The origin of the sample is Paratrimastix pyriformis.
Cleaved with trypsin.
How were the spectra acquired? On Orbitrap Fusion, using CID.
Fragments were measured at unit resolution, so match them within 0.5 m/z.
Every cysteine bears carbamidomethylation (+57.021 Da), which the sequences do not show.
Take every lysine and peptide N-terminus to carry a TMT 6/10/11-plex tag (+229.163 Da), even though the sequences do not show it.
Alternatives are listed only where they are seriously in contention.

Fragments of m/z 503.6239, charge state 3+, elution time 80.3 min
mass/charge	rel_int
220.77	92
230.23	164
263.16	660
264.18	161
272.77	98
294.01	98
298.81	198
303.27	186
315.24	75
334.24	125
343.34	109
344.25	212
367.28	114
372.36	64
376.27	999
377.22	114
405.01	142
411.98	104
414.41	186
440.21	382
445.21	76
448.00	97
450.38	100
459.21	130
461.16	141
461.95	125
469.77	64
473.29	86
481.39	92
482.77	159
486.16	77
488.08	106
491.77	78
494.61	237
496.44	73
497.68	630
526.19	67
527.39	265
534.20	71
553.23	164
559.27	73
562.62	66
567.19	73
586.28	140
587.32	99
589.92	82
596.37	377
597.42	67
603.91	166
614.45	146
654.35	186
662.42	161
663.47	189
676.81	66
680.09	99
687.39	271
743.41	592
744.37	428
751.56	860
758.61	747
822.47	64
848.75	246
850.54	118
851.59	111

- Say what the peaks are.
  303.27 y3+ +GAR, 440.21 y4+ +H, 220.77 y4++, 553.23 y5+ +L, 654.35 y6+ +T, 751.56 y7+ +P, 376.27 y7++, 822.47 y8+ +A, 411.98 y8++, 491.77 y9++ +C, 343.34 b1+ +L, 414.41 b2+ +A, 527.39 b3+ +L, 687.39 b4+ +C, 758.61 b5+ +A, 603.91 b9++, 469.77 b7-H2O++, 315.24 a1+, 497.68 prec-H2O+++

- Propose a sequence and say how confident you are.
  LALCAPTLHGAR
Match probability: 99%

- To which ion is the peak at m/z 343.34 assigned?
  The peak at m/z 343.34 is the ion b1+, which here means the first residue (L), charge 1+.

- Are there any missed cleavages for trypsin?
  None.

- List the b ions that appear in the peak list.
  b1, b2, b3, b4, b5 and b9.

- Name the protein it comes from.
  Mannosyl-oligosaccharide glucosidase (PAPYR_18, A0ABQ8UWK2), residues 139 to 150.